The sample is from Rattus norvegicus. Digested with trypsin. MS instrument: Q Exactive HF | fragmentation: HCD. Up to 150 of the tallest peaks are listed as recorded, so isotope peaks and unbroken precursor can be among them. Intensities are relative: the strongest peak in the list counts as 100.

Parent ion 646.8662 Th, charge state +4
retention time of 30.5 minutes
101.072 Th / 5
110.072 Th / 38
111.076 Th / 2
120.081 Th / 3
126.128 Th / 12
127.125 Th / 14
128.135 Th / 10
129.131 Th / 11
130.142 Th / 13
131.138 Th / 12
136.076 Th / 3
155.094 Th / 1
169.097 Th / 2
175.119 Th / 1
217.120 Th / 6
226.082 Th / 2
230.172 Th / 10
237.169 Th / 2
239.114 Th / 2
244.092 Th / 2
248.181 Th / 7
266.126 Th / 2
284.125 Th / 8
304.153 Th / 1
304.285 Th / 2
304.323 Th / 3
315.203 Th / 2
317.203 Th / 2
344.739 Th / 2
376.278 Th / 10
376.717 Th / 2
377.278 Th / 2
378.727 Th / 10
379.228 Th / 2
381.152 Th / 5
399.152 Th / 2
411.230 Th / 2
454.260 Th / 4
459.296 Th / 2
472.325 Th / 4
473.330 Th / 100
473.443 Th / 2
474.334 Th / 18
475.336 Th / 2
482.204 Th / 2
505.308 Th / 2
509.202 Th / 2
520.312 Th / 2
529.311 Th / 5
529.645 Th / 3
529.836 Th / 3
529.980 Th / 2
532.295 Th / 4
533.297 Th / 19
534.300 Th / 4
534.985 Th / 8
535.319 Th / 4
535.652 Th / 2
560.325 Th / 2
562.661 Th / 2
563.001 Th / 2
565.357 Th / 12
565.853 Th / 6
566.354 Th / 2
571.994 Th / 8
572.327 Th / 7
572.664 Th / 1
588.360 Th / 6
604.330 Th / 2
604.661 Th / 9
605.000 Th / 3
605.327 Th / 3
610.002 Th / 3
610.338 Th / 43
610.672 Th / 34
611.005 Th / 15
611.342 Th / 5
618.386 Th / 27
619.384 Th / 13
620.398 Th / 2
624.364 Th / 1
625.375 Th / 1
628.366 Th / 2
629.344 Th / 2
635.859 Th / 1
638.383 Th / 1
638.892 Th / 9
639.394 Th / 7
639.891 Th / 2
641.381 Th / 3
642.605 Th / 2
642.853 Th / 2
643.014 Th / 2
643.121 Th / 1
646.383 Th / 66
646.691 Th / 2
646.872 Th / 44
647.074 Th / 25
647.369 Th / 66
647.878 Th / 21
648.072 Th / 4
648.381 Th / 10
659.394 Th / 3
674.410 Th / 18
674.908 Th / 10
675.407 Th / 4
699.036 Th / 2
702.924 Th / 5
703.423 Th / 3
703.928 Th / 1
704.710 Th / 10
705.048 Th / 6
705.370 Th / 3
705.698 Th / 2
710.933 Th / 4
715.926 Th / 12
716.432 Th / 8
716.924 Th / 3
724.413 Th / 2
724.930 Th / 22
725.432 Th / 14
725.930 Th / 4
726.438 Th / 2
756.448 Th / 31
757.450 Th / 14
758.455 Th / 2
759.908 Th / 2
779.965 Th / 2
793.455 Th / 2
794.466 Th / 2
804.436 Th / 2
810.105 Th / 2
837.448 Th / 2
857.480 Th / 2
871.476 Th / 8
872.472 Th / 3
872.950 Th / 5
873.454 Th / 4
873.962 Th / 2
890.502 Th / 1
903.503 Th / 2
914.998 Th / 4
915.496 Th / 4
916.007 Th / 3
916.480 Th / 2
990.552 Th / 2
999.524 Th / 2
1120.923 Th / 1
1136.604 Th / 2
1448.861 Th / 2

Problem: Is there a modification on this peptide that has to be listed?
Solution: Yes, record a TMT 6/10/11-plex tag on the N-terminus, a TMT 6/10/11-plex tag on K1 and a TMT 6/10/11-plex tag on K17.

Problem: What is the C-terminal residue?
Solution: Lysine, symbol K.

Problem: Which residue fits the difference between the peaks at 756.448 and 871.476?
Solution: Observed 115.028, residue mass 115.027, matched to aspartate (D).

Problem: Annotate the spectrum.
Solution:
376.278,y1 +K[TMT6plex]
473.330,y2 +P
237.169,y2 2+
588.360,y3 +D
659.394,y4 +A
756.448,y5 +P
378.727,y5 2+
871.476,y6 +D
999.524,y7 +Q
1136.604,y8 +H
344.739,b2 2+ +[TMT6plex]-K[TMT6plex]T
529.836,b5 2+ +QEL
565.357,b6 2+ +A
638.892,b7 2+ +F
674.410,b8 2+ +A
1448.861,b9 +T
724.930,b9 2+
793.455,b10 2+ +H
529.311,b10 3+
857.480,b11 2+ +Q
571.994,b11 3+
914.998,b12 2+ +D
610.338,b12 3+
704.710,b15 3+ +PAD
641.381,y4-H2O
715.926,b9-H2O 2+
990.552,b14-NH3 2+
642.605,parent-NH3 4+
169.097,PA internal
239.114,TH internal
244.092,QD internal
266.126,HQ internal
284.125,DPA internal
381.152,HQD internal
399.152,DPAD internal
482.204,THQD internal
101.072,immonium Q
110.072,immonium H
120.081,immonium F
230.172,whole tag
126.128,tag reporter
127.125,tag reporter
128.135,tag reporter
129.131,tag reporter
130.142,tag reporter
131.138,tag reporter
111.076,immonium H M+1
377.278,y1 M+1
379.228,y5 2+ M+1
474.334,y2 M+1
475.336,y2 M+2
529.645,b10 3+ M+1
529.980,b10 3+ M+2
565.853,b6 2+ M+1
566.354,b6 2+ M+2
572.327,b11 3+ M+1
572.664,b11 3+ M+2
610.672,b12 3+ M+1
611.005,b12 3+ M+2
611.342,b12 3+ M+3
639.394,b7 2+ M+1
639.891,b7 2+ M+2
642.853,parent-NH3 4+ M+1
674.908,b8 2+ M+1
675.407,b8 2+ M+2
705.048,b15 3+ M+1
716.432,b9-H2O 2+ M+1
725.432,b9 2+ M+1
725.930,b9 2+ M+2
726.438,b9 2+ M+3
757.450,y5 M+1
758.455,y5 M+2
872.472,y6 M+1
915.496,b12 2+ M+1

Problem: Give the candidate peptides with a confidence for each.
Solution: {"[TMT6plex]-K[TMT6plex]TQELAFATHQDPADPK[TMT6plex]": "99%"}

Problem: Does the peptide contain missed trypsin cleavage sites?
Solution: 1 (after K1).

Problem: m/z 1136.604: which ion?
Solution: Peak at m/z 1136.604, assigned y8: the last 8 residues (HQDPADPK), charge 1+.

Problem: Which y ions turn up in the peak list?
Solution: y1, y2, y3, y4, y5, y6, y7 and y8.